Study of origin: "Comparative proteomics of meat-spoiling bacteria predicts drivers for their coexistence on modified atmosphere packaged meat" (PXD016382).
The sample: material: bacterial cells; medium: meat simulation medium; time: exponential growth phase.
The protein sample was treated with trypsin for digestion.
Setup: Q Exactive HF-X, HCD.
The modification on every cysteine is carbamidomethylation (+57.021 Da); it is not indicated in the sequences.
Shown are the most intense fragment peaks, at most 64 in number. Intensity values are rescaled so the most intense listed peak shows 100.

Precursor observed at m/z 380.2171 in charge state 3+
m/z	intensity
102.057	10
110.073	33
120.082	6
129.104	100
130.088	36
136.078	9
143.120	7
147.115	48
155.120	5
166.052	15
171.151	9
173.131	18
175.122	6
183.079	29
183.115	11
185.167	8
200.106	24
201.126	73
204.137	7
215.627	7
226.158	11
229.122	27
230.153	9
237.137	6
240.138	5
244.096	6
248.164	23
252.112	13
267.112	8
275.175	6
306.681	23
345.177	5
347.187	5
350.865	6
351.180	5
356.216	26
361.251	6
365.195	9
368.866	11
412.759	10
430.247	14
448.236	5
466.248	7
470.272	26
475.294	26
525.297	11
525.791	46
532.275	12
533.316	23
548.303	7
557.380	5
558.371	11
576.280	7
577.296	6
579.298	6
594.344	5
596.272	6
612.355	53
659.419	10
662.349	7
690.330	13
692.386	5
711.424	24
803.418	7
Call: AQDLVHNLTK
Confidence: almost certain
Alternatives: nothing close
Theoretical neutral mass: 1137.6142 Da
Intensity explained: 69%
Cleavages seen: 8 of 9
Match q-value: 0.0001
Measured neutral mass: 1137.629 Da
Fragment matches:
| m/z | ion |
|---|---|
| 110.073 | Imm-H |
| 129.104 | y1-H2O |
| 130.088 | y1-NH3 |
| 147.115 | y1 |
| 183.079 | b2-NH3 |
| 200.106 | b2 |
| 201.126 | int. DL-CO |
| 229.122 | int. DL |
| 230.153 | y2-H2O |
| 237.137 | int. VH |
| 244.096 | int. QD |
| 248.164 | y2 |
| 252.112 | int. HN |
| 306.681 | y5++ |
| 351.180 | int. VHN |
| 356.216 | y6++ |
| 361.251 | y3 |
| 365.195 | int. HNL |
| 412.759 | y7++ |
| 466.248 | int. HNLT |
| 470.272 | y8++ |
| 475.294 | y4 |
| 525.297 | y9-H2O++ |
| 525.791 | y9-NH3++ |
| 594.344 | y5-H2O |
| 612.355 | y5 |
| 711.424 | y6 |